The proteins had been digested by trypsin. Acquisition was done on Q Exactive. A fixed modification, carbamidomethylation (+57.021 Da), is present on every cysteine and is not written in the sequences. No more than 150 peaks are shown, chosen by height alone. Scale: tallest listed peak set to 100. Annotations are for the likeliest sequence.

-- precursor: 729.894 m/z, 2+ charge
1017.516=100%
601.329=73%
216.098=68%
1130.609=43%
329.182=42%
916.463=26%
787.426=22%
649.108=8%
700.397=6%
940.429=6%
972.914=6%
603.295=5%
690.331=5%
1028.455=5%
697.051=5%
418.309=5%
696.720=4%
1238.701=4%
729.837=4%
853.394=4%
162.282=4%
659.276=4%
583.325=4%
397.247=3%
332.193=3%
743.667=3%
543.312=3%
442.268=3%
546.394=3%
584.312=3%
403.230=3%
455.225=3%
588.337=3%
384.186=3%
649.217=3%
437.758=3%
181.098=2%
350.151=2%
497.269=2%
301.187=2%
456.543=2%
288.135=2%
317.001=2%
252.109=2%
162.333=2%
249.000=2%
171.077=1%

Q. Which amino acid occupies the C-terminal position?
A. Lysine, written K.

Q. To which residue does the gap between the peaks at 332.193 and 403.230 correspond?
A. The separation is 71.037, consistent with alanine (A) at residue mass 71.037.

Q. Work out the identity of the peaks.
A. 332.193 y3, 403.230 y4, 601.329 y6, 700.397 y7, 787.426 y8, 916.463 y9, 1017.516 y10, 1130.609 y11, 216.098 b2, 329.182 b3, 442.268 b4, 543.312 b5, 583.325 y6-18, 301.187 a3, 384.186 PTAN internal, 455.225 PTANA internal

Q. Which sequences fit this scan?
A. TNIITESVPTANAK
Assignment confidence: 99%
Lower-ranked matches: none found

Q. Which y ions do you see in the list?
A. y3, y4, y6, y7, y8, y9, y10 and y11.

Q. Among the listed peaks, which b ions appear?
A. b2, b3, b4 and b5.